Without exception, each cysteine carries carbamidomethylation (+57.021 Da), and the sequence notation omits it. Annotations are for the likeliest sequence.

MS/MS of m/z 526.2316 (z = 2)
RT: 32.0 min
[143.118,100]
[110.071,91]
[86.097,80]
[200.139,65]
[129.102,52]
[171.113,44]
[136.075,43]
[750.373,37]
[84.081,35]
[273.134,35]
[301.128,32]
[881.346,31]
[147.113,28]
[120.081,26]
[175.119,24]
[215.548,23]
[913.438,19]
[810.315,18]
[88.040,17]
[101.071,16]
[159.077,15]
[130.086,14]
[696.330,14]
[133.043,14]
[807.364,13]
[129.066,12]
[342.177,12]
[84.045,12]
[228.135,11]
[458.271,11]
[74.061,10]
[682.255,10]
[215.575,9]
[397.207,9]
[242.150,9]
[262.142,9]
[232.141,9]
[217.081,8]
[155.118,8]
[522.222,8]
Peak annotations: imm. E-H2O 84.045, imm. K-NH3 84.081, imm. L/I 86.097, imm. D 88.040, y1-H2O 129.102, y1-NH3 130.086, imm. C(cam) 133.043, a2 143.118, y1 147.113, b2 171.113, b3 242.150, y2 262.142, y4 522.222, y5 682.255, y7 810.315, y8 881.346
Proposed peptide: GIAGACMEDK
How sure: firm, 99%
Formula: C41H70N12O16S2; Matched intensity: 47%; Bonds covered: 6 of 9; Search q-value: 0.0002; Precursor neutral mass: 1050.449 Da; Residues the ladder does not order: G1-I2, G4-A5, M7-E8

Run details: The digest was prepared with trypsin. Recorded with HCD fragmentation (instrument: Q Exactive HF-X).